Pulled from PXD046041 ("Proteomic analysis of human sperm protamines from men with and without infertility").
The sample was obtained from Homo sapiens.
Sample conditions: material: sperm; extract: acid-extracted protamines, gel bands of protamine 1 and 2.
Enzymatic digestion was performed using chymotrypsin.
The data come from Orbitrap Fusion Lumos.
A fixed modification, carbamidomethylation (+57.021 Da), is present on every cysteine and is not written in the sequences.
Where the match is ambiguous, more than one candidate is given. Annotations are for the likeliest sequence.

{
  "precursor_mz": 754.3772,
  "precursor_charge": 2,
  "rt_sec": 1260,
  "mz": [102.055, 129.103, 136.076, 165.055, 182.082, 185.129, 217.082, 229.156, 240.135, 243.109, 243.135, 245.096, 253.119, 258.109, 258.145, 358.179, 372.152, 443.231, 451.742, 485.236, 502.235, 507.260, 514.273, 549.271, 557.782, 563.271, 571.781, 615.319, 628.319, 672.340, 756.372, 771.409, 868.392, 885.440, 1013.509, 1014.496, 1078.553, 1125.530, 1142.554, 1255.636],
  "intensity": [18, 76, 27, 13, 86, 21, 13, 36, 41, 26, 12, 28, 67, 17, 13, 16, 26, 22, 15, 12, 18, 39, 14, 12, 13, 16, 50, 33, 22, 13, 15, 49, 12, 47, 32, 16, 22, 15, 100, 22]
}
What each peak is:
* 182.082 = y1 +Y
* 253.119 = y2 +A
* 258.145 = b2 +KE
* 502.235 = b4 +PM(+15.99)
* 615.319 = b5 +I
* 672.340 = b6 +G
* 771.409 = b7 +V
* 443.231 = b8^2 +N
* 1013.509 = b9 +Q
* 507.260 = b9^2
* 1142.554 = b10 +E
* 571.781 = b10^2
* 1255.636 = b11 +L
* 628.319 = b11^2
* 240.135 = b2-H2O
* 1078.553 = b10-CH4SO
* 1125.530 = b10-NH3
* 563.271 = b10-NH3^2
* 185.129 = internal LA
* 243.109 = internal NQ
* 243.135 = internal EL
* 245.096 = internal PM(+15.99)
* 258.109 = internal QE
* 358.179 = internal PM(+15.99)I
* 372.152 = internal NQE
* 485.236 = internal NQEL
* 514.273 = internal PM(+15.99)IGV
* 102.055 = imm. E
* 136.076 = imm. Y
Peptide candidates:
  KEPM(+15.99)IGVNQELAY | 99%
PTMs: oxidation on M4 | Elemental formula: C66H106N16O22S | Calculated monoisotopic mass: 1506.7388 Da | Share of listed intensity explained: 77% | Organism: Bos taurus | Order not fixed by the main ion series: K1-E2, P3-M4